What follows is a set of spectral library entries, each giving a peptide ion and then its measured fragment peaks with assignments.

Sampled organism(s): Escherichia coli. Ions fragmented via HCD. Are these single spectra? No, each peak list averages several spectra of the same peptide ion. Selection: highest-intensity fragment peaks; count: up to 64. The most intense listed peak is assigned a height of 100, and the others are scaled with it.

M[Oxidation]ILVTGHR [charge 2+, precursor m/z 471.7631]
102.055	7	?
110.072	80	Imm-H
112.087	9	Imm-R-NH3
115.087	9	?
120.081	17	?
124.113	7	?
129.103	81	?
130.032	8	?
130.087	54	?
136.076	37	?
141.103	13	?
147.113	95	?
158.093	16	y1-NH3
159.077	7	?
166.053	7	?
169.134	65	?
173.129	33	?
175.119	82	y1
183.150	7	?
185.165	62	?
187.108	9	?
195.089	9	?
197.129	15	b2-CH4SO
199.108	12	?
199.181	8	?
201.124	14	?
204.135	13	?
211.145	6	?
213.160	76	?
218.151	15	?
225.099	10	?
226.120	6	?
227.176	8	?
229.131	11	?
233.132	99	a2
235.122	14	?
246.181	8	?
260.198	100	?
261.128	21	b2
263.107	20	?
265.140	8	?
295.153	9	y2-NH3
302.126	7	?
310.213	9	b3-CH4SO
319.161	10	?
352.173	9	y3-NH3
368.230	7	?
369.202	9	y3
374.212	15	b3
435.220	7	?
448.254	8	?
453.221	12	y4-NH3
516.185	17	?
547.322	10	?
552.294	6	y5-NH3
569.317	48	y5
583.188	15	?
625.327	12	?
626.328	17	?
665.377	9	y6-NH3
682.401	67	y6
795.484	8	y7
805.469	23	?
814.443	7	?
Match confidence: 0.99

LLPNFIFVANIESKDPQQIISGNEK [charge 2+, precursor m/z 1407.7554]
199.181	5	a2
212.103	22	internal PN
229.130	4	?
331.176	5	?
354.176	4	internal PQQ
359.172	45	internal PNF
376.197	5	?
390.198	5	y3
444.261	12	?
447.220	16	y4
455.228	5	?
467.261	4	internal PQQI
473.257	7	?
534.252	47	y5
557.345	5	a5
568.314	7	b5-NH3
585.340	21	b5
591.328	5	?
602.297	6	?
619.325	17	internal PNFIF
647.337	30	y6
670.428	5	a6
698.425	13	b6
718.393	16	internal PNFIFV
732.409	9	?
760.420	14	y7
789.430	9	?
831.478	11	?
845.493	7	b7
888.477	8	y8
902.510	7	?
903.487	7	?
944.562	9	b8
1004.502	4	?
1015.595	6	b9
1017.556	6	?
1059.045	7	y19++
1095.573	4	y10-H2O
1096.568	8	y10-NH3
1113.592	100	y10
1129.630	6	?
1189.617	5	?
1228.619	22	y11
1242.720	7	b11
1286.163	10	y23-NH3++
1294.669	44	y23++
1356.708	8	y12
1399.249	10	precursor-NH3++
1443.744	19	y13
1476.753	9	?
1555.767	5	y14-NH3
1572.790	23	y14
1685.874	12	y15
1701.920	23	b15
1783.877	5	?
1799.919	20	y16
1853.925	7	y17-NH3
1870.965	33	y17
1871.945	31	y17 isotope
1970.024	15	y18
2056.084	6	?
2117.091	20	y19
2230.159	6	y20
2282.241	6	?
Match confidence: 0.99

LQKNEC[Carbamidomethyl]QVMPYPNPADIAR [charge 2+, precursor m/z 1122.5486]
90.095	9	?
101.071	7	Imm-Q
110.071	8	?
120.081	4	?
129.066	4	?
129.102	42	?
131.118	21	?
133.043	5	Imm-C(cam)
136.075	7	Imm-Y
137.116	12	?
158.092	6	y1-NH3
169.060	4	?
169.133	5	?
175.118	33	y1
185.127	9	internal IA
186.087	16	?
208.107	7	?
225.123	9	b2-NH3
226.118	8	?
229.129	5	y2-NH3
233.128	4	?
235.118	5	?
239.150	10	?
240.133	14	?
242.149	24	b2
243.143	5	internal KN
244.092	9	internal NE
246.155	10	y2
256.128	5	?
284.123	13	internal PAD
285.155	9	?
289.095	10	internal C[Carbamidomethyl]Q
337.150	5	?
354.176	7	internal KNE-H2O
359.239	62	y3
369.211	6	?
372.187	6	internal KNE
388.164	7	internal C[Carbamidomethyl]QV
397.207	5	internal PADI
400.127	5	?
404.122	8	internal NEC[Carbamidomethyl]
467.259	5	b4-NH3
468.243	4	internal PADIA
474.266	9	y4
484.286	12	b4
495.219	11	internal PNPAD
532.180	5	internal NEC[Carbamidomethyl]Q
608.302	4	internal PNPADI
613.328	6	b5
625.329	7	y6-NH3
631.248	5	?
642.355	30	y6
739.372	6	y7-NH3
756.398	4	y7
759.343	7	?
836.424	6	y8-NH3
853.450	50	y8
1016.513	8	y9
1096.540	4	y10-NH3
1113.566	100	y10
1244.606	41	y11
1343.674	15	y12
1471.731	5	y13
1631.760	6	y14
Match confidence: 0.99

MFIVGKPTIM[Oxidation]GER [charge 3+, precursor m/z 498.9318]
104.053	25	Imm-M
110.072	21	?
115.087	7	?
120.081	69	Imm-F
129.102	100	?
130.066	7	?
130.087	8	?
132.081	9	?
136.076	25	?
141.102	5	?
143.118	5	?
147.113	11	?
157.134	8	?
158.094	8	y1-NH3
159.077	4	?
159.092	5	?
166.061	6	?
169.097	6	?
171.113	5	internal PT-CO
173.129	4	?
175.119	30	y1
177.102	4	?
183.150	5	?
185.129	4	?
185.165	22	internal IV-CO
186.124	57	internal GK
187.108	4	?
187.145	4	internal TI-CO
199.108	4	internal PT
199.181	9	?
201.124	8	?
203.119	5	?
204.135	3	?
206.100	29	?
211.144	3	?
213.087	4	?
213.160	8	internal IV
215.139	6	internal TI
218.150	6	?
226.119	7	?
227.176	11	?
233.165	16	internal FI-CO
251.122	82	a2
251.150	26	?
261.160	9	internal FI
279.116	30	b2
285.193	7	internal VGK
361.184	4	y3
392.201	5	b3
410.206	17	y7++
444.221	4	y4-CH4SO
474.257	4	y8++
502.764	7	y9++
508.218	4	y4
520.298	3	y10-CH4SO++
552.298	8	y10++
621.302	6	y5
658.349	6	y6-CH4SO
722.350	6	y6
737.397	5	?
755.406	57	y7-CH4SO
819.404	57	y7
940.523	10	y9-CH4SO
1004.520	11	y9
Match confidence: 0.99

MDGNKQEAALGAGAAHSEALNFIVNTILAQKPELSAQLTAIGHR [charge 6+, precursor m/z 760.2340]
315.166	21	internal VNT
327.688	9	y6++
329.182	13	internal NTI
340.187	8	internal PEL
369.200	46	y3
384.229	8	y7++
410.240	12	?
429.177	10	b8-NH3++
437.690	23	b8++
442.267	9	internal NTIL
459.211	10	?
464.696	11	b9-NH3++
473.208	20	b9++
482.284	36	y4
490.233	12	?
546.234	11	b5
553.322	47	y5
563.768	21	?
620.309	17	?
654.369	100	y6
696.883	21	y13++
728.675	12	b22+++
743.334	11	?
752.332	13	?
767.454	52	y7
777.387	9	?
803.335	14	b7
816.450	14	y15-NH3++
824.952	14	?
825.449	16	?
860.479	45	y16++
869.895	11	b18++
874.372	19	b8
895.511	29	y8
905.412	36	b19++
917.022	74	y17++
928.386	13	b9-NH3
945.408	66	b9
953.474	17	?
961.956	27	b20++
966.547	17	y9
973.562	28	y18++
979.460	30	?
998.472	10	?
1010.471	13	b21-NH3++
1018.978	63	b21++
1024.086	20	y19++
1053.579	23	y10
1072.599	17	y20-NH3++
1081.109	37	y20++
1084.010	11	?
1092.513	42	b22++
1122.133	18	y21-NH3++
1126.529	26	?
1130.644	29	y21++
1240.611	14	?
1392.761	91	y13
1394.764	28	?
Match confidence: 0.99

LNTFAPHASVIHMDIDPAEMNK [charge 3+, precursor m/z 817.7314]
183.113	12	?
185.165	8	?
211.107	11	b2-NH3
216.098	12	?
221.128	9	?
223.155	63	?
226.119	13	?
228.134	35	b2
235.119	23	?
242.149	11	?
251.150	100	?
261.155	21	y2
272.172	20	?
298.140	16	internal PAE
311.171	18	b3-H2O
320.160	7	internal TFA
329.181	23	b3
346.140	10	?
361.198	50	?
379.208	22	?
392.196	17	y3
492.297	18	?
521.239	8	y4
605.339	12	internal PHASVI
641.371	24	?
689.328	85	y6
714.378	17	?
770.414	15	?
804.355	10	y7
883.499	16	?
953.451	17	?
988.466	11	y18++
1012.543	22	?
1032.462	13	y9
1121.536	24	?
1143.582	42	?
1151.614	12	b11
1163.504	15	y10
1217.576	13	?
1256.666	38	?
1300.566	14	y11
1367.697	21	?
1385.724	46	?
1497.803	14	?
Match confidence: 0.99